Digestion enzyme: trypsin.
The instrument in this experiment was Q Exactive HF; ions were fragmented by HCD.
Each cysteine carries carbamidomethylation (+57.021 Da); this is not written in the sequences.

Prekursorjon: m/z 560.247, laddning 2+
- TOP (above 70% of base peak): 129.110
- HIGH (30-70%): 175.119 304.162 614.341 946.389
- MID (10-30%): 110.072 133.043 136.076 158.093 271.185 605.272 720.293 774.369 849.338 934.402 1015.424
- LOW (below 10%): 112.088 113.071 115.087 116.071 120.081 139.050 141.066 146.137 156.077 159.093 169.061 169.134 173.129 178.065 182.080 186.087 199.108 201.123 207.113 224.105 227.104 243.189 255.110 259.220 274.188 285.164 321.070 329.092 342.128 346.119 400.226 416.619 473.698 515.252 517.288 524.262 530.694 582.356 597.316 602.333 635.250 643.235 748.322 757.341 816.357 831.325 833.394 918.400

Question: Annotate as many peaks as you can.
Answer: y5 (614.341); y1 (175.119); a2 (158.093); y7 (934.402); y6 (774.369); immonium C(cam) (133.043); b2 (186.087); b3 (346.119); y2 (274.188); y5-17 (597.316); b3-17 (329.092); immonium W (159.093); immonium R-17 (112.088); y4 (517.288); y6-17 (757.341); b2-17 (169.061)

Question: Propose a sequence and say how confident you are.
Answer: NACCPGWVR
Match confidence: 0.99

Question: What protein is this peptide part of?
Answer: Carbonyl reductase [NADPH] 1 (CBR1, P16152), residues 224 to 232.